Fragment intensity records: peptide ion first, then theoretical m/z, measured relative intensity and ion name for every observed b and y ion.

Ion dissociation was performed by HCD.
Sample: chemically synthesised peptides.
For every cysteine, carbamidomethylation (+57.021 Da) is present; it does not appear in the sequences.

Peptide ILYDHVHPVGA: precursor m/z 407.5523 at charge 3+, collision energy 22
m=147.076 i=18 <y2>
m=227.175 i=13 <b2>
m=343.198 i=20 <y4>
m=358.696 i=7 <y7 2+>
m=439.730 i=11 <b7 2+>
m=488.256 i=7 <b8 2+>
m=497.741 i=69 <y9 2+>
m=537.790 i=10 <b9 2+>
m=554.283 i=100 <y10 2+>
m=579.325 i=5 <y6>
m=831.411 i=8 <y8>
m=878.452 i=8 <b7>

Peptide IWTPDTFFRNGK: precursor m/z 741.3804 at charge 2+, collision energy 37
m=147.113 i=10 <y1>
m=204.134 i=2 <y2>
m=300.171 i=52 <b2>
m=318.177 i=4 <y3>
m=384.711 i=1 <y6 2+>
m=401.218 i=7 <b3>
m=435.235 i=6 <y7 2+>
m=474.278 i=8 <y4>
m=492.749 i=4 <y8 2+>
m=541.275 i=25 <y9 2+>
m=582.795 i=5 <b9 2+>
m=591.799 i=6 <y10 2+>
m=621.347 i=14 <y5>
m=768.415 i=16 <y6>
m=869.463 i=64 <y7>
m=984.490 i=24 <y8>
m=1081.542 i=100 <y9>
m=1164.584 i=3 <b9>
m=1182.590 i=31 <y10>
m=1368.670 i=3 <y11>

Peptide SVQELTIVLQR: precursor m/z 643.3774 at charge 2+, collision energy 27
m=175.119 i=12 <y1>
m=187.108 i=29 <b2>
m=303.178 i=18 <y2>
m=315.166 i=25 <b3>
m=416.262 i=32 <y3>
m=444.209 i=28 <b4>
m=515.330 i=50 <y4>
m=550.327 i=23 <y9 2+>
m=557.293 i=11 <b5>
m=628.414 i=45 <y5>
m=658.341 i=7 <b6>
m=729.462 i=100 <y6>
m=842.546 i=49 <y7>
m=971.588 i=53 <y8>
m=1099.647 i=36 <y9>

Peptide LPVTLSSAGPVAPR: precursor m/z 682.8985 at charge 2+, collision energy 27
m=175.119 i=2 <y1>
m=211.144 i=58 <b2>
m=272.172 i=30 <y2>
m=310.213 i=37 <b3>
m=343.209 i=18 <y3>
m=411.260 i=50 <b4>
m=421.230 i=1 <y9 2+>
m=442.277 i=1 <y4>
m=477.772 i=1 <y10 2+>
m=524.344 i=25 <b5>
m=528.296 i=2 <y11 2+>
m=539.330 i=26 <y5>
m=577.830 i=2 <y12 2+>
m=596.352 i=63 <y6>
m=611.376 i=10 <b6>
m=626.356 i=79 <y13 2+>
m=667.389 i=38 <y7>
m=698.408 i=4 <b7>
m=754.421 i=46 <y8>
m=769.445 i=7 <b8>
m=826.467 i=4 <b9>
m=841.453 i=100 <y9>
m=954.537 i=34 <y10>
m=1022.588 i=3 <b11>
m=1055.584 i=59 <y11>
m=1093.625 i=4 <b12>
m=1154.653 i=22 <y12>
m=1251.706 i=3 <y13>

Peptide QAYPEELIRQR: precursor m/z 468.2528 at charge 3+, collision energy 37
m=175.119 i=23 <y1>
m=200.103 i=4 <b2>
m=303.178 i=5 <y2>
m=343.227 i=12 <y5 2+>
m=363.166 i=2 <b3>
m=407.748 i=22 <y6 2+>
m=459.279 i=2 <y3>
m=472.270 i=29 <y7 2+>
m=520.796 i=100 <y8 2+>
m=572.363 i=2 <y4>
m=602.328 i=30 <y9 2+>
m=637.846 i=8 <y10 2+>
m=685.447 i=2 <y5>
m=814.489 i=3 <y6>
m=943.532 i=3 <y7>
m=1040.585 i=2 <y8>

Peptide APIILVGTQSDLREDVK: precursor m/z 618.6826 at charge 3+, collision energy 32
m=147.113 i=43 <y1>
m=169.097 i=81 <b2>
m=246.181 i=100 <y2>
m=282.181 i=56 <b3>
m=361.208 i=6 <y3>
m=380.222 i=7 <y6 2+>
m=395.265 i=30 <b4>
m=490.251 i=5 <y4>
m=508.349 i=14 <b5>
m=545.280 i=8 <y9 2+>
m=595.804 i=11 <y10 2+>
m=624.315 i=81 <y11 2+>
m=646.352 i=7 <y5>
m=673.849 i=84 <y12 2+>
m=730.391 i=89 <y13 2+>
m=759.436 i=23 <y6>
m=786.933 i=82 <y14 2+>
m=843.475 i=28 <y15 2+>
m=874.463 i=8 <y7>
m=892.002 i=6 <y16 2+>
m=961.495 i=22 <y8>
m=1089.553 i=9 <y9>
m=1190.601 i=5 <y10>
m=1247.623 i=29 <y11>
m=1346.691 i=12 <y12>
m=1459.775 i=5 <y13>

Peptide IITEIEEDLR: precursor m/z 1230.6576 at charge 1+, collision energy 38
m=175.119 i=38 <y1>
m=227.175 i=21 <b2>
m=288.203 i=100 <y2>
m=328.223 i=13 <b3>
m=403.230 i=8 <y3>
m=457.266 i=16 <b4>
m=532.273 i=8 <y4>
m=570.350 i=3 <b5>
m=661.315 i=2 <y5>
m=774.399 i=10 <y6>
m=903.442 i=1 <y7>
m=943.462 i=1 <b8>

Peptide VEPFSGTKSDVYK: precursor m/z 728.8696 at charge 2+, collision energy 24
m=147.113 i=4 <y1>
m=229.118 i=7 <b2>
m=310.176 i=3 <y2>
m=326.171 i=3 <b3>
m=409.245 i=3 <y3>
m=614.814 i=100 <y11 2+>
m=679.335 i=5 <y12 2+>
m=897.468 i=3 <y8>
m=984.500 i=4 <y9>
m=1048.495 i=2 <b10>
m=1228.621 i=11 <y11>

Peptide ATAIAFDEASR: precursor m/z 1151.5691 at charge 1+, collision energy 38
m=173.092 i=14 <b2>
m=175.119 i=57 <y1>
m=244.129 i=26 <b3>
m=262.151 i=13 <y2>
m=333.188 i=41 <y3>
m=357.213 i=32 <b4>
m=428.250 i=11 <b5>
m=462.231 i=100 <y4>
m=575.319 i=2 <b6>
m=577.258 i=10 <y5>
m=690.346 i=1 <b7>
m=724.326 i=5 <y6>
m=795.363 i=5 <y7>
m=908.447 i=2 <y8>
m=979.484 i=3 <y9>

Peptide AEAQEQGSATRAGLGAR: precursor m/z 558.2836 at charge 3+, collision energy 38
m=175.119 i=35 <y1>
m=201.087 i=59 <b2>
m=272.124 i=8 <b3>
m=401.238 i=5 <y8 2+>
m=436.757 i=8 <y9 2+>
m=480.273 i=10 <y10 2+>
m=508.783 i=65 <y11 2+>
m=572.813 i=81 <y12 2+>
m=637.334 i=100 <y13 2+>
m=701.363 i=43 <y14 2+>
m=736.882 i=97 <y15 2+>

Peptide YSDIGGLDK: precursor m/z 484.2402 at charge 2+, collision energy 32
m=147.113 i=37 <y1>
m=251.103 i=28 <b2>
m=262.140 i=37 <y2>
m=366.130 i=33 <b3>
m=375.224 i=11 <y3>
m=432.245 i=20 <y4>
m=489.267 i=88 <y5>
m=602.351 i=52 <y6>
m=717.378 i=90 <y7>
m=804.410 i=100 <y8>